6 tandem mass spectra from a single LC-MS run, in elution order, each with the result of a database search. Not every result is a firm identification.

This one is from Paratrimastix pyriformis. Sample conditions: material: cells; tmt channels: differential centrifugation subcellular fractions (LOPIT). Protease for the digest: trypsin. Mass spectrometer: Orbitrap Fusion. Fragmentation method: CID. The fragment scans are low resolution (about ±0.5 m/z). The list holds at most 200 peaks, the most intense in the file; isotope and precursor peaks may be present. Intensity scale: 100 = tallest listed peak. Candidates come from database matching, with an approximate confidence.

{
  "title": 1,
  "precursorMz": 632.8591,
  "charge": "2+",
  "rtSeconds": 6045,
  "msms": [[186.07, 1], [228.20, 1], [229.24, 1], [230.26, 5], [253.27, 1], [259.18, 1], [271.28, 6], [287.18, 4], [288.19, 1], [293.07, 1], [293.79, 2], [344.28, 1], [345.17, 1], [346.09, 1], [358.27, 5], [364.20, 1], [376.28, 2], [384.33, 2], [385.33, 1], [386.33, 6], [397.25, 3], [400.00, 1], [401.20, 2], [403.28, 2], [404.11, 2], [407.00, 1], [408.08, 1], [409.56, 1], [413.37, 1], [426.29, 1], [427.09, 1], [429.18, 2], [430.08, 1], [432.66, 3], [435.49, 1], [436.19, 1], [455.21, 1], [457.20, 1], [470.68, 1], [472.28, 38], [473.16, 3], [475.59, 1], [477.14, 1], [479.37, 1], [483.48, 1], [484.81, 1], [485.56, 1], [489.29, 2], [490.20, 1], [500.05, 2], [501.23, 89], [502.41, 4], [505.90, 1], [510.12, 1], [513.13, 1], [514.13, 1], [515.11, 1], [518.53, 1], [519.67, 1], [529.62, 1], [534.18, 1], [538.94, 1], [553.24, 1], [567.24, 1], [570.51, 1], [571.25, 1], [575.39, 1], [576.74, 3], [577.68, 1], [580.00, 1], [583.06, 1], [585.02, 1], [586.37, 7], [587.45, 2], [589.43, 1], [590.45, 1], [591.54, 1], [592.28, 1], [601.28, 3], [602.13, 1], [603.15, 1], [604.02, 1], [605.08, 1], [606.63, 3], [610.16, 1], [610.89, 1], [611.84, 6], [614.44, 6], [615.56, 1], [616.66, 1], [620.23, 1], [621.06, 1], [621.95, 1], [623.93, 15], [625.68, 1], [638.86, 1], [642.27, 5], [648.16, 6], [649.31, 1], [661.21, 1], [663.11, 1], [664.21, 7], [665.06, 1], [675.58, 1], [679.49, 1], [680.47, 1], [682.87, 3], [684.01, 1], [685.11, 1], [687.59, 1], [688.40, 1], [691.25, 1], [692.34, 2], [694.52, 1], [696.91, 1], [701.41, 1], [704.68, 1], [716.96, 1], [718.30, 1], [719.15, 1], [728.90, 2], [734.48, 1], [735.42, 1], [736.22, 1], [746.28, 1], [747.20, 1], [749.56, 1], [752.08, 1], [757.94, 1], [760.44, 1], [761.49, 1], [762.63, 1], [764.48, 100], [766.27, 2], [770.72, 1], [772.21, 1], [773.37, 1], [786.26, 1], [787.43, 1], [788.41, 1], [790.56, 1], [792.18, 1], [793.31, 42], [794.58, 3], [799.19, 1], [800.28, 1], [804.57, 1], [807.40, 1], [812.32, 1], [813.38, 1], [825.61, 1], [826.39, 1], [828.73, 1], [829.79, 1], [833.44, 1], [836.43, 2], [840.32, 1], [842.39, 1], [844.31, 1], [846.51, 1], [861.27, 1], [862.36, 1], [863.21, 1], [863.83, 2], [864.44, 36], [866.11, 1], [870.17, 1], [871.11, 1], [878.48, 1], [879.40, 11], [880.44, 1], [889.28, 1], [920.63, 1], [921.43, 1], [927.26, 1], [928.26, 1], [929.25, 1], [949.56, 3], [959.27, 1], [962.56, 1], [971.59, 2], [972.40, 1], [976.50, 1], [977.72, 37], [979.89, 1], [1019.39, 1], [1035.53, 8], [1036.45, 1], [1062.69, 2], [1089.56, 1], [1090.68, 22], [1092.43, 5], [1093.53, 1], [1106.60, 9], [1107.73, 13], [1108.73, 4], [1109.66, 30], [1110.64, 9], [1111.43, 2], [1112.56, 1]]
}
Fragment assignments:
y6 764.48
b3 501.23
b5 793.31
y4 472.28
b7 977.72
b6 864.44
b8 1090.68
p-H2O++ 623.93
y7 879.40
b4 664.21
b2 386.33
y2-NH3 271.28
a2 358.27
b3 13C 502.41
b1 287.18
y5 601.28
a7 949.56
y3-NH3 384.33
y7 13C 880.44
y5 13C 602.13
y3-NH3 13C 385.33
b4 13C 665.06
Best match: (tmt)-GVDYEAILR
Confidence in the match: firm, 99%
Chemical formula: C54[13C]4H94N13[15N]O17
Mass error: +0.8 ppm
Explained intensity: 62%
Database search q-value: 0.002
Source protein: Cobalamin synthesis protein P47K (PAPYR_6463, A0ABQ8UME8)
Position in protein: 765-773

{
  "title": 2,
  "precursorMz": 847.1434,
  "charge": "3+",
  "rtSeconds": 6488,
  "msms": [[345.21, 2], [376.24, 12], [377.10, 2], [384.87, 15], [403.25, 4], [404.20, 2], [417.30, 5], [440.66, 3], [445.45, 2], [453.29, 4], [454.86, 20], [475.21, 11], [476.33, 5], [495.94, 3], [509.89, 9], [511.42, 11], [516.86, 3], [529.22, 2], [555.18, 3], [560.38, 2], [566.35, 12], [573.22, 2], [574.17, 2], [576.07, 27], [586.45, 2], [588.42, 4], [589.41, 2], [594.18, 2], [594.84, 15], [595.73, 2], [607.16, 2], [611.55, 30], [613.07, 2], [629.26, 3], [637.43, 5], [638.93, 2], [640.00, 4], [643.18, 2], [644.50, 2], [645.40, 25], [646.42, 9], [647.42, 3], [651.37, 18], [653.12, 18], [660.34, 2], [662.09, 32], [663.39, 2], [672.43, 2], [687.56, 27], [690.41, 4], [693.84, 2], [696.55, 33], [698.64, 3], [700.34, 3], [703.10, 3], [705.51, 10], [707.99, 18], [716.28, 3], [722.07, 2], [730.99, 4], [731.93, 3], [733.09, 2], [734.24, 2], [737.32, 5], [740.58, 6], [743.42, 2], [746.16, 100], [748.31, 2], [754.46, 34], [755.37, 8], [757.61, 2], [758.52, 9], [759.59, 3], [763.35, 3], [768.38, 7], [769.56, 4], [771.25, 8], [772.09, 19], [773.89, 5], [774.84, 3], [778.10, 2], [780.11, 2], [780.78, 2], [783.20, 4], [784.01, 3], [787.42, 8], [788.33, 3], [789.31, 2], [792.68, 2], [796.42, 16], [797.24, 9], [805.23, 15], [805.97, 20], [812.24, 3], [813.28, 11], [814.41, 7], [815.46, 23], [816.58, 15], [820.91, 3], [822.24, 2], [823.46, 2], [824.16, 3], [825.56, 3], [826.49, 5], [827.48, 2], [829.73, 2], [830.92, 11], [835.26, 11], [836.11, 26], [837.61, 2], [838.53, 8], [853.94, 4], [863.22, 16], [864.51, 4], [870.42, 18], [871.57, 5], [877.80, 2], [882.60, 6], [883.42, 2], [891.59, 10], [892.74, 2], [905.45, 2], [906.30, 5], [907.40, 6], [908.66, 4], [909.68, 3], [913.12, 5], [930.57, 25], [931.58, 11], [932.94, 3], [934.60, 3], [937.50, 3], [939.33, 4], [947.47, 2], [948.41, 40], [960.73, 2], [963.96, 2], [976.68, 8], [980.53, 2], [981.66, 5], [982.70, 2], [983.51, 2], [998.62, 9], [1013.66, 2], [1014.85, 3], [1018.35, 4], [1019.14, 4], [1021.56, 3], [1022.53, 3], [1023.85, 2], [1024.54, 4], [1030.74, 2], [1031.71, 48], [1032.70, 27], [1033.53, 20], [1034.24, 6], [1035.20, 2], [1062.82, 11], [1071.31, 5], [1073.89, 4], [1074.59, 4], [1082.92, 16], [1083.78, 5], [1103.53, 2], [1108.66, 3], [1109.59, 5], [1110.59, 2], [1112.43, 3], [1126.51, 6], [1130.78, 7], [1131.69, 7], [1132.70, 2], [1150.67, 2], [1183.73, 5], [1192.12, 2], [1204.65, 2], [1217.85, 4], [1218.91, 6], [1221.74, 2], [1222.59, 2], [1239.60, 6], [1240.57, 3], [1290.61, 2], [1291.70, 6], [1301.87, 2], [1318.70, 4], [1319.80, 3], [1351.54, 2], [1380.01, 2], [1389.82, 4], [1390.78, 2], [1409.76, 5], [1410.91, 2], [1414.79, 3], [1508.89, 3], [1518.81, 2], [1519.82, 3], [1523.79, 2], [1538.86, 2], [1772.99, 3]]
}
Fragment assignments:
b13-H2O++ 746.16
y8 1031.71
b17++ 948.41
b6-NH3 or b13++ 754.46
b12-H2O++ 696.55
b11++ 662.09
b10++ 611.55
b9++ 576.07
y8 13C 1032.70
y7 930.57
y4 645.40
y6 815.46
b7++ 454.86
b20++ 1082.92
b15++ 863.22
b14-H2O++ 796.42
b14++ 805.23
y1 376.24
y19++ 1062.82
y2 475.21
b8++ or b3-H2O 511.42
y7 13C 931.58
b12++ 705.51
b16++ 891.59
y4 13C 646.42
y5 758.52
b6 771.25
y9 1130.78
b12 1409.76
y2 13C 476.33
y10 1217.85
y11 1318.70
y12 1389.82
y3 588.42
y11 13C 1319.80
y5 13C 759.59
b5 700.34
b8 1021.56
b13 1508.89
b1 345.21
y13 1518.81
y12 13C 1390.78
b3 529.22
y1 13C 377.10
b12 13C 1410.91
Best match: (tmt)-DAINGAHIEATSVTN(deam)GLGIVK(tmt)
Confidence in the match: firm, 98%
Chemical formula: C105[13C]8H189N27[15N]2O36
Mass error: +1.0 ppm
Explained intensity: 48%
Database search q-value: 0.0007
Source protein: Pyrophosphate:fructose 6-phosphate phosphotransferase (PAPYR_7759, A0ABQ8UHM6)
Position in protein: 294-314

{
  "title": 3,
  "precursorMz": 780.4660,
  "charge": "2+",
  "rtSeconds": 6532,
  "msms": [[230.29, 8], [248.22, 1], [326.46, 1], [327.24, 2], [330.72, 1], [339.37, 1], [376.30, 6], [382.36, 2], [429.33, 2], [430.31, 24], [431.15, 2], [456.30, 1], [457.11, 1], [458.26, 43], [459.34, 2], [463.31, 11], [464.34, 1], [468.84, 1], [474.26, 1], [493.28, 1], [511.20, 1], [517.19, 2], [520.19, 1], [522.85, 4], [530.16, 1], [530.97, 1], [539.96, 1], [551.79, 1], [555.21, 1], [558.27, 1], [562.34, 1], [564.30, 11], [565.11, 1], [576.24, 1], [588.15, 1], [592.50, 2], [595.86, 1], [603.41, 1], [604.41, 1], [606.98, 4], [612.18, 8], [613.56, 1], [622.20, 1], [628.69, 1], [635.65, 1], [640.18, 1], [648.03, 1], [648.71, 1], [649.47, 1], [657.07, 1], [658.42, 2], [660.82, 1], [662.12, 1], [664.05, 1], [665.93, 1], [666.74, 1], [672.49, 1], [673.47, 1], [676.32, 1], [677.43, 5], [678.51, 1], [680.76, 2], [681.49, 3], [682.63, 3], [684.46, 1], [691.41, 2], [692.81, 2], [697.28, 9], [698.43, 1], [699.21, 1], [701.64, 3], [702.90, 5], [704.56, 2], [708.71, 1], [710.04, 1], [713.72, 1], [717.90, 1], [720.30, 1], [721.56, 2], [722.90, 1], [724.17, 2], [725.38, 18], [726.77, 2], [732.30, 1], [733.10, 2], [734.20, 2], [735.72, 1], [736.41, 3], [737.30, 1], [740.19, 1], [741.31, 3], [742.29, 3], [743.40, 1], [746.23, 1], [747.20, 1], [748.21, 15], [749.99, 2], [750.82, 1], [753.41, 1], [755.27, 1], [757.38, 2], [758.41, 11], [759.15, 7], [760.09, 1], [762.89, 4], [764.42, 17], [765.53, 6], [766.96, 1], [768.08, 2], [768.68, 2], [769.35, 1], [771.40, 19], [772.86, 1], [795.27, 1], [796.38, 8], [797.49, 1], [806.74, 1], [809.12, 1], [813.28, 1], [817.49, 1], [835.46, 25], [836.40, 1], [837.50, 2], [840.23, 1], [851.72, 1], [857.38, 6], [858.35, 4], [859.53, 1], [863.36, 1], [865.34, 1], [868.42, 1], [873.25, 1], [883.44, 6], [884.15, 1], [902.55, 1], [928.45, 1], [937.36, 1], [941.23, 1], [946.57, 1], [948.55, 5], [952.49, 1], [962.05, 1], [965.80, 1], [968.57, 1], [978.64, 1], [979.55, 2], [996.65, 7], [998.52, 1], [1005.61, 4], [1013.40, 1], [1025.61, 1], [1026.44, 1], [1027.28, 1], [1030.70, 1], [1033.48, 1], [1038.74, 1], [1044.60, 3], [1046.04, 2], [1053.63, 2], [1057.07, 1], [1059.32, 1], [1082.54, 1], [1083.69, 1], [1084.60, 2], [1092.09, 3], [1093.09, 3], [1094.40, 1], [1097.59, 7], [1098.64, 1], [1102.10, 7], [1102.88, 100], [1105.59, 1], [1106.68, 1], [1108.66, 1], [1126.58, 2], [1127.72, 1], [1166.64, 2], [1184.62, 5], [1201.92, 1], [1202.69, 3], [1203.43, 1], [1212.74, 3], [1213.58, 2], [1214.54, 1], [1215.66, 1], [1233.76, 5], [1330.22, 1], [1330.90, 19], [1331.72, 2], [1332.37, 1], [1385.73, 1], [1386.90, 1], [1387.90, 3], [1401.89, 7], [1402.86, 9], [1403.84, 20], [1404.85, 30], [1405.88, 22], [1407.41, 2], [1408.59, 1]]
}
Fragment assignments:
y9 1102.88
b2 458.26
y6 835.46
a2 430.31
p-H2O++ 771.40
b5 725.38
y5 764.42
y2 463.31
y3 564.30
b4 612.18
b6 796.38
b8 996.65
b9 1097.59
y1 376.30
y5 13C 765.53
b7 883.44
y4 677.43
b10 1184.62
y10 1233.76
y7 948.55
y8 1005.61
y9-H2O 1084.60
b2 13C 459.34
y6 13C 836.40
y2 13C 464.34
b9 13C 1098.64
y3 13C 565.11
y4 13C 678.51
b6 13C 797.49
Best match: (tmt)-PMPGIASLTSK(tmt)
Confidence in the match: firm, 99%
Chemical formula: C64[13C]8H124N14[15N]2O19S
Mass error: +1.0 ppm
Explained intensity: 47%
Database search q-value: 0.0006
Source protein: Phosphoglycerate kinase (PGK, A0SNX2)
Position in protein: 389-399

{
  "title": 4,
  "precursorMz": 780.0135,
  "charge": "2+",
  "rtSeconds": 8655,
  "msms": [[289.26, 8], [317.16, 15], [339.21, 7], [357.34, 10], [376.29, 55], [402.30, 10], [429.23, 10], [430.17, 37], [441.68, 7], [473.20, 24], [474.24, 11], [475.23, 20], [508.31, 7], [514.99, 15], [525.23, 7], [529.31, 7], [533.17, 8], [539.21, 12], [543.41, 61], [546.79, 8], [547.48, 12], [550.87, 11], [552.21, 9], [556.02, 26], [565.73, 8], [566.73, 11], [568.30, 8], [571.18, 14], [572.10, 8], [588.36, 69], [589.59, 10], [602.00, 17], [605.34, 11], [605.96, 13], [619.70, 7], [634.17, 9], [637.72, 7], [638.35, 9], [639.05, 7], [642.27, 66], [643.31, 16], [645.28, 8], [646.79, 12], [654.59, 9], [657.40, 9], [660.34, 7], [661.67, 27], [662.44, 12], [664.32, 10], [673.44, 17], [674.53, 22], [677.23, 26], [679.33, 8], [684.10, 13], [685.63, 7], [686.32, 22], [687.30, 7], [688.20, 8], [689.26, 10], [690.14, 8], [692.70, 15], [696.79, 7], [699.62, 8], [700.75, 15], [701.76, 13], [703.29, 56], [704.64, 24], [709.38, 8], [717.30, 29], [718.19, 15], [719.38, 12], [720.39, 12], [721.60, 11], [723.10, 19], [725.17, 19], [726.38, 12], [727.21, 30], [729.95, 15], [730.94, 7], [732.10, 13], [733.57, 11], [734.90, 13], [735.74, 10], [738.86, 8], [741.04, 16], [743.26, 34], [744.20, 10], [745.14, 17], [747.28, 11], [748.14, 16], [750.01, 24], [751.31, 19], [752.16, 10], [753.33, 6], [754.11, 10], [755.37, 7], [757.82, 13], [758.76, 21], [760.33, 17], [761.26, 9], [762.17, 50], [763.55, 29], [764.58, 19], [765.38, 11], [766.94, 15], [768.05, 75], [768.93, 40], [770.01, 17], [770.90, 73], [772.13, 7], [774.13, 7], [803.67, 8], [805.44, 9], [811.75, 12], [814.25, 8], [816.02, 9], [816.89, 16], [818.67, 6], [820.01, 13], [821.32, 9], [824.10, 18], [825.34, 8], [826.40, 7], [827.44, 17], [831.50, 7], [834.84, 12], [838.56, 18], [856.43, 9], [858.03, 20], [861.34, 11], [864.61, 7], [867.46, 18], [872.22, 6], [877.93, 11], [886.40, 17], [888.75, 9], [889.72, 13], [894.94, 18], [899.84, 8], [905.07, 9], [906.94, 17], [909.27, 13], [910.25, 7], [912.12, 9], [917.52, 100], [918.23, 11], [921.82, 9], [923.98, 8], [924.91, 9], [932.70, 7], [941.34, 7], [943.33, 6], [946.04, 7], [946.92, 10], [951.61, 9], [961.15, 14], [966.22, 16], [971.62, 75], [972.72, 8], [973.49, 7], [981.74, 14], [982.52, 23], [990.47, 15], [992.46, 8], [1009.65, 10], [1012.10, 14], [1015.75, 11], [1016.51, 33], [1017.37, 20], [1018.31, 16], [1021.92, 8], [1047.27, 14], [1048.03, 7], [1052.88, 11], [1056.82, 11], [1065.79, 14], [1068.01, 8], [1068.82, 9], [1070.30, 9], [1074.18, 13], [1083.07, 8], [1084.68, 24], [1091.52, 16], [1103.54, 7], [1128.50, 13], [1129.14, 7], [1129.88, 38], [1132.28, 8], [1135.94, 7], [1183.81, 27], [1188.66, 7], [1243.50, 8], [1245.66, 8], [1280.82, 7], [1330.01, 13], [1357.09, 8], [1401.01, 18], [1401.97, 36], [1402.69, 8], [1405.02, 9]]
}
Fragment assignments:
y6 917.52
b7 971.62
p-H2O++ 770.90
y3 588.36
b4 642.27
b3 543.41
y4 703.29
y1 376.29
y8 1129.88
b2 430.17
b5 743.26
y7 1016.51
b9 1183.81
b8 1084.68
y2 475.23
y7 13C 1017.37
b4 13C 643.31
b1 317.16
b5 13C 744.20
a2 402.30
b6 856.43
b7 13C 972.72
b3-H2O 525.23
Best match: (tmt)-SLLVTLDLVK(tmt)
Confidence in the match: firm, 99%
Chemical formula: C67[13C]8H133N13[15N]2O19
Mass error: +0.8 ppm
Explained intensity: 28%
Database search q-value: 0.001
Source protein: Coiled-coil domain-containing protein 47 (PAPYR_8039, A0ABQ8UEV3)
Position in protein: 117-126

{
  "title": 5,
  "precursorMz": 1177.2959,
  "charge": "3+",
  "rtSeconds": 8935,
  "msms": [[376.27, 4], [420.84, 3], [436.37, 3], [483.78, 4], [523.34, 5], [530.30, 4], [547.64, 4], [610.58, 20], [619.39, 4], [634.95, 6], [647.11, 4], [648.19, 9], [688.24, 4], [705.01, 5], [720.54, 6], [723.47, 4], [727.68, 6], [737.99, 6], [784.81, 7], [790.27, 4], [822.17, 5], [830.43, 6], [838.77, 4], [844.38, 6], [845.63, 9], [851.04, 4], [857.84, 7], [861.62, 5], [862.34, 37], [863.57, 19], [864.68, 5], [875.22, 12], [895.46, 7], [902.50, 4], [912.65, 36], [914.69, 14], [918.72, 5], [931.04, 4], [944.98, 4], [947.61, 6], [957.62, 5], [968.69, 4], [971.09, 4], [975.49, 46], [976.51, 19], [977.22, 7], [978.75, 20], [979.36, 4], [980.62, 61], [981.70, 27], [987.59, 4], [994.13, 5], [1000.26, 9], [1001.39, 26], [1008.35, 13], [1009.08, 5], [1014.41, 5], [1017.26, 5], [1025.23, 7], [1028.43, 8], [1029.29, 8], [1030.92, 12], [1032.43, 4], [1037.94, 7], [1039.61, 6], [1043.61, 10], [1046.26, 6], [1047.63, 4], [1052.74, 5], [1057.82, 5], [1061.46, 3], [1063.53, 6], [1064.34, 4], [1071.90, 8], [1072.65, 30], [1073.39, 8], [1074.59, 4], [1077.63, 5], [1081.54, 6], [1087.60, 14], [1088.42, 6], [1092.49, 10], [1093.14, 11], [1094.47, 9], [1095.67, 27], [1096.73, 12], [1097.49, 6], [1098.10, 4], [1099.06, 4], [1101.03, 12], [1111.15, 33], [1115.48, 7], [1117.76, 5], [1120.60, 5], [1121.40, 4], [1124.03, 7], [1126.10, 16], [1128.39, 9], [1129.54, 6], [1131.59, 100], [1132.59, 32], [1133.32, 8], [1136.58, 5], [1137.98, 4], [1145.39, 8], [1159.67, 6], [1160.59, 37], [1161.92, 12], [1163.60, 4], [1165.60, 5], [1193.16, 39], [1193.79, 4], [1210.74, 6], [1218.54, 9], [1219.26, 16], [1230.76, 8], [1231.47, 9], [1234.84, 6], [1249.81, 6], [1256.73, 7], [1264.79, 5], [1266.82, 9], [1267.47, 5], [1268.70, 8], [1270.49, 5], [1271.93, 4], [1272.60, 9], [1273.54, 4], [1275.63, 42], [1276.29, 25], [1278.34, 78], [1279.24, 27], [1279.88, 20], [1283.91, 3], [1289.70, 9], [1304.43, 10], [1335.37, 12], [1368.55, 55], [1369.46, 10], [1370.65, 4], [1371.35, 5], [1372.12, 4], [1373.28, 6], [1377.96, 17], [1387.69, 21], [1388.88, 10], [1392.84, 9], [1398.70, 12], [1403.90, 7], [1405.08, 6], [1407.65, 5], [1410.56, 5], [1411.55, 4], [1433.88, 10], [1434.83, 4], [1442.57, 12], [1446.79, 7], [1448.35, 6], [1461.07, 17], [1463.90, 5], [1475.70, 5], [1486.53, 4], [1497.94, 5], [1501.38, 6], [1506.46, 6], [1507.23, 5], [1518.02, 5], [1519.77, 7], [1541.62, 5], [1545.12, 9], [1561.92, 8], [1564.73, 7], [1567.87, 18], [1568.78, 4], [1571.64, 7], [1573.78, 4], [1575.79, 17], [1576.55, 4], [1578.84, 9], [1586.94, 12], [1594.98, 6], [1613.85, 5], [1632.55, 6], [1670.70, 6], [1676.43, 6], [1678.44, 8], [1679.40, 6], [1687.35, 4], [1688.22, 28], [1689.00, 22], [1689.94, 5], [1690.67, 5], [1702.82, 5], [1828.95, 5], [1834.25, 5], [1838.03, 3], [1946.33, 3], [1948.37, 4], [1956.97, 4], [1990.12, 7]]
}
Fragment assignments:
a9 1131.59
y19++ 1278.34
y7 980.62
b7 975.49
b19++ 1275.63
b6 862.34
b17++ 1160.59
y7 13C 981.70
y8 1095.67
b11 1387.69
b7 13C 976.51
y10 1567.87
b23++ 1461.07
y12++ 914.69
y22++ 1442.57
y21++ 1398.70
y8 13C 1096.73
b20++ 1304.43
b11 13C 1388.88
b18++ 1218.54
b19-H2O++ 1266.82
b10 1272.60
y9 1210.74
b9 1159.67
b6-H2O 844.38
y2 523.34
b14 1702.82
y8-H2O 1077.63
b10 13C 1273.54
b13 1573.78
y1 376.27
y4 723.47
Best match: (tmt)-Q(deam)C(cam)GASQIPSIDSVELFK(tmt)DDGTVISFK(tmt)
Confidence in the match: fair, 70%
Could also be: (tmt)-QC(cam)GASQ(deam)IPSIDSVELFK(tmt)DDGTVISFK(tmt) [speculative, 25%]
These differ only in where the modification sits.
Source protein: Nascent polypeptide-associated complex subunit beta (PAPYR_10044, A0ABQ8U6W8)
Position in protein: 51-76

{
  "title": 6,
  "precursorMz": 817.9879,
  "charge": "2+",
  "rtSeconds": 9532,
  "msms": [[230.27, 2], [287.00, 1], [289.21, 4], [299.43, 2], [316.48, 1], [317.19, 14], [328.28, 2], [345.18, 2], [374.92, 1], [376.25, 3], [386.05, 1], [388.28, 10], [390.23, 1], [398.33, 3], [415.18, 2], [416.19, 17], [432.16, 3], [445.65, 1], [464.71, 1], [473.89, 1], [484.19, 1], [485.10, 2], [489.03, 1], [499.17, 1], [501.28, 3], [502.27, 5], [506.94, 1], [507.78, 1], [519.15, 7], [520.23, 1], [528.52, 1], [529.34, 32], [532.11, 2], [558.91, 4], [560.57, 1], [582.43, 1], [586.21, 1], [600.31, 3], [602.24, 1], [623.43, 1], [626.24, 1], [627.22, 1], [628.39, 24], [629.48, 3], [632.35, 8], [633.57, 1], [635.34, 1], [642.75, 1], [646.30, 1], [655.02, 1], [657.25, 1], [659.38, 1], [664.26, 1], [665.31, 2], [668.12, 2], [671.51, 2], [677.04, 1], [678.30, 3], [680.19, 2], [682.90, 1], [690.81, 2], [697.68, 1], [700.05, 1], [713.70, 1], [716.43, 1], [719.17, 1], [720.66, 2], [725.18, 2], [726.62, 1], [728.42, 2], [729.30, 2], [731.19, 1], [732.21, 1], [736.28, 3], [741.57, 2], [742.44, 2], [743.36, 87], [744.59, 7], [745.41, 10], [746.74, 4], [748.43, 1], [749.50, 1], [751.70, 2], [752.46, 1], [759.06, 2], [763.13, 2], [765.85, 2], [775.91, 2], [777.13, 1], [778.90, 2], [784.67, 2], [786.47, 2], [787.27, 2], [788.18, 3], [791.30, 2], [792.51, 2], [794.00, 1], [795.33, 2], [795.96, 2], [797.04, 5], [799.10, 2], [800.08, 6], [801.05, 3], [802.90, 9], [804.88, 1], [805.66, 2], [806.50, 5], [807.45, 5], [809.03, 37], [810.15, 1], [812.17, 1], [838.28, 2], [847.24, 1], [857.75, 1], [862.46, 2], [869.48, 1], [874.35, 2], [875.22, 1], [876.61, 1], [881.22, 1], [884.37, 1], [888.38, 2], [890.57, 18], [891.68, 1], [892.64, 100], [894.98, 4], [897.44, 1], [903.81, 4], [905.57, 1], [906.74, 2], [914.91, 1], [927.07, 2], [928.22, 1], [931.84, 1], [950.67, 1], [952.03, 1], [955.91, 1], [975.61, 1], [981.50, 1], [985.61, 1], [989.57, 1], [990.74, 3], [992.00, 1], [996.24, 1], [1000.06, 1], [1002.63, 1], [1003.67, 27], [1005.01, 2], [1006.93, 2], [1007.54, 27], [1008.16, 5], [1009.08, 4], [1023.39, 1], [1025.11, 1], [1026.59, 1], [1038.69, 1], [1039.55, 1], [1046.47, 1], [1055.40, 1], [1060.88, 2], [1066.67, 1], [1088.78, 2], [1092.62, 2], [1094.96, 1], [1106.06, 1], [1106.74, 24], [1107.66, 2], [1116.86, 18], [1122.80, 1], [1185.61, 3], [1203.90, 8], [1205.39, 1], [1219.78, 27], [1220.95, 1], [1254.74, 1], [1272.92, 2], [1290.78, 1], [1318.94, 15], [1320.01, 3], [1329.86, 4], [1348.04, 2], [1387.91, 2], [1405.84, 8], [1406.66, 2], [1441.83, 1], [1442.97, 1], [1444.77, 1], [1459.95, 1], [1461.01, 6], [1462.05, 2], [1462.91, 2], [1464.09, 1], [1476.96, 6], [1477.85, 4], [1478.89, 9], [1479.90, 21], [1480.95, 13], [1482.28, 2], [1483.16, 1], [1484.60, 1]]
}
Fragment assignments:
y8 892.64
b5 743.36
p-H2O++ 809.03
b3 529.34
y11 1219.78
b7 1003.67
y9 1007.54
y10 1106.74
b4 628.39
b6 890.57
b8 1116.86
b2 416.19
y12 1318.94
b1 317.19
y7 745.41
a2 388.28
y6 632.35
b9 1203.90
y5 519.15
b12 1461.01
y5-NH3 502.27
b11-H2O 1329.86
a1 289.21
a4 600.31
b4 13C 629.48
b9-H2O 1185.61
b2-H2O 398.33
y4 432.16
y12 13C 1320.01
y7-NH3 728.42
y10 13C 1107.66
b12 13C 1462.05
y11 13C 1220.95
y5 13C 520.23
b6 13C 891.68
Best match: (tmt)-SVLVDFLISSGIR
Confidence in the match: firm, 99%
Chemical formula: C72[13C]4H128N17[15N]O21
Mass error: +0.4 ppm
Explained intensity: 62%
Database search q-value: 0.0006
Source protein: inositol-3-phosphate synthase (PAPYR_1227, A0ABQ8USF5)
Position in protein: 312-324